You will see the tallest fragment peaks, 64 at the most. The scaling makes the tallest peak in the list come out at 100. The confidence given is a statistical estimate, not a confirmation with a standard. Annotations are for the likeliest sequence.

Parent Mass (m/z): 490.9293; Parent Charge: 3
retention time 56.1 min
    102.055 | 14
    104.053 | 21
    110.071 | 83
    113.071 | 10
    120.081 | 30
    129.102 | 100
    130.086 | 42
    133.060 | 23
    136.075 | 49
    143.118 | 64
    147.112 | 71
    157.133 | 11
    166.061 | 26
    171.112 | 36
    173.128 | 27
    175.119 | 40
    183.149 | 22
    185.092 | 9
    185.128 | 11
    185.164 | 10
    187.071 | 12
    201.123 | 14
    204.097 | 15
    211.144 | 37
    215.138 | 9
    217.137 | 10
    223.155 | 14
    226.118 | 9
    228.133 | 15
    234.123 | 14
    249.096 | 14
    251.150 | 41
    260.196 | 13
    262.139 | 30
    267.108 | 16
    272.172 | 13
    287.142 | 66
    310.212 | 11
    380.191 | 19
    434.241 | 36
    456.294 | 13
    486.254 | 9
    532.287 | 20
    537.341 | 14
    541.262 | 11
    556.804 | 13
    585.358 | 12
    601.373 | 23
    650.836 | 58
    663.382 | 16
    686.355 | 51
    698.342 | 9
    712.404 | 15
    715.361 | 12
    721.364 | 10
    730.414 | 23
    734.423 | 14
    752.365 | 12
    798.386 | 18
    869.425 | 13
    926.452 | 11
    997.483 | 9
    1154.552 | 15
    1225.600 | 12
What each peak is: y(1)-H2O at 129.102, y(1) at 147.112, a(2) at 143.118, y(11)²⁺ at 650.836, y(12)²⁺ at 686.355, y(1)-NH3 at 130.086, b(2) at 171.112, y(2) at 262.139, M immonium at 104.053, b(3) at 228.133, y(9)²⁺ at 556.804, y(6) at 715.361, y(4)-NH3 at 486.254
Top candidate: VAGMLQRPDQLDK (confidence 99%)
Modifications: none; Mass error: +0.0 ppm; Intensity explained: 34%; Bond coverage: 7 of 12; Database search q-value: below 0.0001; Stretches of unproven order: L5-R7, P8-L11

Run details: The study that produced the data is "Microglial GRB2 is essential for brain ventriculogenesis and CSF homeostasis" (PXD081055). The biological source of the sample is Mus musculus. Enzyme used for proteolysis: trypsin. The fragmentation method was HCD, and the measurements were made on Q Exactive Plus.